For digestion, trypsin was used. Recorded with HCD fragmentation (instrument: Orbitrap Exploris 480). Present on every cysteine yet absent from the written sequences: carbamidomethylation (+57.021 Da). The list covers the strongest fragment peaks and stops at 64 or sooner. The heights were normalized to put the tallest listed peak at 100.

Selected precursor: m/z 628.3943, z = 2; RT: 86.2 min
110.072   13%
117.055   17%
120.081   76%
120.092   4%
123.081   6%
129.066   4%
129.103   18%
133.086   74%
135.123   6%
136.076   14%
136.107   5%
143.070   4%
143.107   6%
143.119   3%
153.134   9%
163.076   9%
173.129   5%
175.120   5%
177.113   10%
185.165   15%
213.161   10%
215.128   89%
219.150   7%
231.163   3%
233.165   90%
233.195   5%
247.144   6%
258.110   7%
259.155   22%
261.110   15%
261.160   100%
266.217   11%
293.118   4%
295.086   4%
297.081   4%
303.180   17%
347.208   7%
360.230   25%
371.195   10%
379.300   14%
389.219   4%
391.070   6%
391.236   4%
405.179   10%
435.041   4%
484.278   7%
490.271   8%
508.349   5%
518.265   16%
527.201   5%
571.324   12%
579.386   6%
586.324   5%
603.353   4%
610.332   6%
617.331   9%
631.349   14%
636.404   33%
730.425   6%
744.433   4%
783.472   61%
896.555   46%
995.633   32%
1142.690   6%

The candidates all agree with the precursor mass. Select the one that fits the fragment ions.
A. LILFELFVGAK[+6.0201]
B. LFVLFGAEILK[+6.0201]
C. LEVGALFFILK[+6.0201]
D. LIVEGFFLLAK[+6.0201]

LFVLFGAEILK[+6.0201], choice B. The b and y ion matches total 2 for A, 12 for B, 5 for C and 2 for D.

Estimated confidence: almost certain
Peak labels: [(120.08, "imm F"), (129.07, "internal GA"), (135.12, "y1-H2O"), (136.11, "y1-NH3"), (153.13, "y1"), (185.17, "internal VL-CO"), (213.16, "internal VL"), (219.15, "internal FV-CO"), (233.17, "a2"), (247.14, "internal FV"), (258.11, "internal GAE"), (261.16, "b2"), (266.22, "y2"), (360.23, "b3"), (371.20, "internal GAEI"), (379.30, "y3"), (389.22, "internal LFGA"), (405.18, "internal FGAE"), (508.35, "y4"), (579.39, "y5"), (636.40, "y6"), (730.43, "b7-H2O"), (783.47, "y7"), (896.56, "y8"), (995.63, "y9"), (1142.69, "y10")]